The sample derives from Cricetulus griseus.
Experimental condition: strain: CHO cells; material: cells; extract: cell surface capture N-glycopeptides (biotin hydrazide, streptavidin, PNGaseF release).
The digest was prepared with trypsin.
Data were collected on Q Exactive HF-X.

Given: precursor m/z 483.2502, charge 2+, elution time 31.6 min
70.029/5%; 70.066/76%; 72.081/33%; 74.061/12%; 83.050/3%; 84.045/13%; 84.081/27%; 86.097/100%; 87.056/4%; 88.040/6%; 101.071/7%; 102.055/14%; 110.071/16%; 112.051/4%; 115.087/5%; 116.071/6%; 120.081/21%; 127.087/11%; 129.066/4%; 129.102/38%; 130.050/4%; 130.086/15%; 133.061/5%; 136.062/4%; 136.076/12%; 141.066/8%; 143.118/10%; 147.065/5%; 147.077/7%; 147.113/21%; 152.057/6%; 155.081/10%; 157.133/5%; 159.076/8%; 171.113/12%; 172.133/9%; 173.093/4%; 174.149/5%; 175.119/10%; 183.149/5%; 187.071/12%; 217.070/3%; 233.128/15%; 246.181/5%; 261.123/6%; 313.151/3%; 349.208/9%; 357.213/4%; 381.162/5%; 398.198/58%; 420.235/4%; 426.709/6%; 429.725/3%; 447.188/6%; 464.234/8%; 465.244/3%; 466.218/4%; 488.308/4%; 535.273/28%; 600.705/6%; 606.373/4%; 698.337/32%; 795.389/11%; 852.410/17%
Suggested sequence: LGPYAN(deam)TTK (0.99)
Modified residues: deamidation on N6
Calculated monoisotopic mass: 964.4866 Da
Intensity explained: 68%
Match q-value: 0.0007
Neutral mass: 964.486 Da
Order not fixed by the main ion series: none
Marked peaks: 70.066: immonium P, 74.061: immonium T, 84.081: immonium K-NH3, 86.097: immonium L/I, 127.087: int. GP-CO, 129.102: y1-H2O, 130.086: y1-NH3, 136.076: immonium Y, 143.118: a2, 147.113: y1, 155.081: int. GP, 159.076: int. AN(deam)-CO, 171.113: b2, 187.071: int. AN(deam), 233.128: int. PY-CO, 261.123: int. PY, 349.208: y3, 398.198: y7++, 426.709: y8++, 447.188: int. PYAN(deam), 464.234: y4, 535.273: y5, 698.337: y6, 795.389: y7, 852.410: y8